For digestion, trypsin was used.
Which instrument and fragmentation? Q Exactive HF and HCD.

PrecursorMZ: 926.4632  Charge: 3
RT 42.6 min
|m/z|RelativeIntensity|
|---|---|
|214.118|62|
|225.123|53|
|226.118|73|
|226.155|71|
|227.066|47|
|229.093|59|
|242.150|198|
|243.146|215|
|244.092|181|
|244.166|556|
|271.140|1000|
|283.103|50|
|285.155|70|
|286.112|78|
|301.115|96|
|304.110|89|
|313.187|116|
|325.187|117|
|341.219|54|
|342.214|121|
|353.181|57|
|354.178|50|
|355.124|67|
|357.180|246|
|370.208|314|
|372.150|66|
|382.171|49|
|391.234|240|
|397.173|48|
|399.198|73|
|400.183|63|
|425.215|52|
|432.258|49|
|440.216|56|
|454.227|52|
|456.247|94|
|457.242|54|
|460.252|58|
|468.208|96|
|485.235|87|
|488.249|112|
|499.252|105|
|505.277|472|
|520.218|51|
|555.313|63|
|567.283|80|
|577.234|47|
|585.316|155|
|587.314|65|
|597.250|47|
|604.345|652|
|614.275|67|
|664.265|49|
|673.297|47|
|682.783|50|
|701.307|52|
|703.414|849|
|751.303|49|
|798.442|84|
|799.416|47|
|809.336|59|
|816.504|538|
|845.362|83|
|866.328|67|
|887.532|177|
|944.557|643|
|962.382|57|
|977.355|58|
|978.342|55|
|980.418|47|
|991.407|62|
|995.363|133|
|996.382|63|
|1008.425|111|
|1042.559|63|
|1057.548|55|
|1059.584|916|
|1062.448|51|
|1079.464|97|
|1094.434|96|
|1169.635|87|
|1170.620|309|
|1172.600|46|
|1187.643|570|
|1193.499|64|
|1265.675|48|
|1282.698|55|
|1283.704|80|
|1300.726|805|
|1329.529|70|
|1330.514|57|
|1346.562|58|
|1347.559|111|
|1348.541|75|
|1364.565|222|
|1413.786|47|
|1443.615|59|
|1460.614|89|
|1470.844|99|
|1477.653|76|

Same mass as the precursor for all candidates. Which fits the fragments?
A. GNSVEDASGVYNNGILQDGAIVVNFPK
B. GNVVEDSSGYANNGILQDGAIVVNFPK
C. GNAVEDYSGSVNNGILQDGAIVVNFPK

B, that is, GNVVEDSSGYANNGILQDGAIVVNFPK. Compare the matched b and y ions: 17 for A, 23 for B and 17 for C.

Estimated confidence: 99%
Peaks accounted for: 271.140: b3; 1059.584: y10; 703.414: y6; 1300.726: y12; 604.345: y5; 944.557: y9; 1187.643: y11; 244.166: y2; 816.504: y7; 505.277: y4; 370.208: b4; 1170.620: y11-17; 391.234: y3; 1364.565: b14; 243.146: a3; 242.150: internal-LQ; 244.092: internal-QD; 887.532: y8; 585.316: y11-18(2+); 342.214: a4; 313.187: internal-NVV; 488.249: y4-17; 1347.559: b14-17; 1008.425: b10; 499.252: b5; 1470.844: y14; 1079.464: b11; 301.115: internal-QDG; 1460.614: b15-17; 1169.635: y11-18; 845.362: b9; 1283.704: y12-17; 286.112: internal-NNG; 1477.653: b15; 399.198: internal-NNGI; 226.155: y2-18; 285.155: internal-NGI; 614.275: b6; 372.150: internal-QDGA; 587.314: y5-17; 1193.499: b12; 1042.559: y10-17; 991.407: b10-17; 214.118: internal-NV; 229.093: internal-NN; 1346.562: b14-18; 460.252: internal-VVNF; 353.181: b4-17; 341.219: internal-GAIV; 701.307: b7; 1062.448: b11-17; 597.250: b6-17